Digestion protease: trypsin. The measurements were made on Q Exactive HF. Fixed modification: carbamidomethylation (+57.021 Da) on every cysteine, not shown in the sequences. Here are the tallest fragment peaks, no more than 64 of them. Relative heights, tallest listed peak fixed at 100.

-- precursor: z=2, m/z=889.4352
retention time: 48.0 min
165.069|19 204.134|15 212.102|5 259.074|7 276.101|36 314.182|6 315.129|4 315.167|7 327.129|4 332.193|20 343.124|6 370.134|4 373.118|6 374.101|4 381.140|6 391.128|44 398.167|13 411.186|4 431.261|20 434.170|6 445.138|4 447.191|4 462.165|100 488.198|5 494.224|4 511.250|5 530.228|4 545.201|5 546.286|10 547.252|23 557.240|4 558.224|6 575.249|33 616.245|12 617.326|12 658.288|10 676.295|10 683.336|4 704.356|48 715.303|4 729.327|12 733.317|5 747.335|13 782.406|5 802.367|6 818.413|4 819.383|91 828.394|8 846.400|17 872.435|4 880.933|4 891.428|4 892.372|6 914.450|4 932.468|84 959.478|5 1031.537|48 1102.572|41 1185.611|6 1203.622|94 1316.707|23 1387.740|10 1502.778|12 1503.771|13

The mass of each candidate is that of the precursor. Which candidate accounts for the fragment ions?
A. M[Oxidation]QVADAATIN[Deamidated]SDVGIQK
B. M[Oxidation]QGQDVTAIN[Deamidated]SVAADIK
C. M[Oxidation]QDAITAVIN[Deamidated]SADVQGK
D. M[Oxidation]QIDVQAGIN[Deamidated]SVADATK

Option C, M[Oxidation]QDAITAVIN[Deamidated]SADVQGK. The b and y ions that match come to 2 for A, 3 for B, 22 for C and 3 for D.

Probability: 0.99
Interpreted peaks:
* 204.134 = y2
* 332.193 = y3
* 431.261 = y4
* 546.286 = y5
* 617.326 = y6
* 704.356 = y7
* 819.383 = y8
* 932.468 = y9
* 1031.537 = y10
* 1102.572 = y11
* 1203.622 = y12
* 1316.707 = y13
* 1387.740 = y14
* 1502.778 = y15
* 276.101 = b2
* 391.128 = b3
* 462.165 = b4
* 575.249 = b5
* 676.295 = b6
* 747.335 = b7
* 846.400 = b8
* 959.478 = b9
* 314.182 = y3-H2O
* 315.167 = y3-NH3
* 914.450 = y9-H2O
* 1185.611 = y12-H2O
* 212.102 = b2-CH4SO
* 259.074 = b2-NH3
* 327.129 = b3-CH4SO
* 373.118 = b3-H2O
* 374.101 = b3-NH3
* 398.167 = b4-CH4SO
* 445.138 = b4-NH3
* 511.250 = b5-CH4SO
* 557.240 = b5-H2O
* 558.224 = b5-NH3
* 658.288 = b6-H2O
* 683.336 = b7-CH4SO
* 729.327 = b7-H2O
* 782.406 = b8-CH4SO
* 828.394 = b8-H2O
* 434.170 = a4
* 547.252 = a5
* 818.413 = a8
* 315.129 = internal-QDA
* 1503.771 = y15 isotope